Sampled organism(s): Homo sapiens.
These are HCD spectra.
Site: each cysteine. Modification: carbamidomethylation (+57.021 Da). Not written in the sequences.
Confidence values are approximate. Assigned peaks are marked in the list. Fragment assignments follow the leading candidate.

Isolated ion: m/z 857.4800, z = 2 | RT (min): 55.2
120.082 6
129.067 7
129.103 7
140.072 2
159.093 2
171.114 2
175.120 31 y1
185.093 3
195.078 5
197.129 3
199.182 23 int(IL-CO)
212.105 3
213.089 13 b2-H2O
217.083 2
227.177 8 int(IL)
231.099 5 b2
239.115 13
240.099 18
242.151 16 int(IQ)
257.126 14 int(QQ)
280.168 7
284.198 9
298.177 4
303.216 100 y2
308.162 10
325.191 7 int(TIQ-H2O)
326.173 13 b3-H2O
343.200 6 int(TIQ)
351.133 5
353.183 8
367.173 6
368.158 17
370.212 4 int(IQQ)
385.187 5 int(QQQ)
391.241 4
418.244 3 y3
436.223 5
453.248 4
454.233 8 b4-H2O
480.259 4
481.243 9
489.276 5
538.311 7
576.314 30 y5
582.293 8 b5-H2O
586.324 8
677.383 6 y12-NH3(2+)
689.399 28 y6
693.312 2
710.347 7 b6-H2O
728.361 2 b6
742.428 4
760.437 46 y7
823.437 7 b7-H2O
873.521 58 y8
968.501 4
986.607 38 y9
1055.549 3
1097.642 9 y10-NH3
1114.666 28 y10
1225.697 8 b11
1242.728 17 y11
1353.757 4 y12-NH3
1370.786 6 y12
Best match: ETIQQQILALSADKR
P(correct): 99%
Modifications: none
Elemental formula: C73H128N22O25
Monoisotopic mass: 1712.9421 Da
Bonds covered: 13 of 14
Taxon: Homo sapiens
Observed mass: 1712.945 Da
Order taken from the database: E1-T2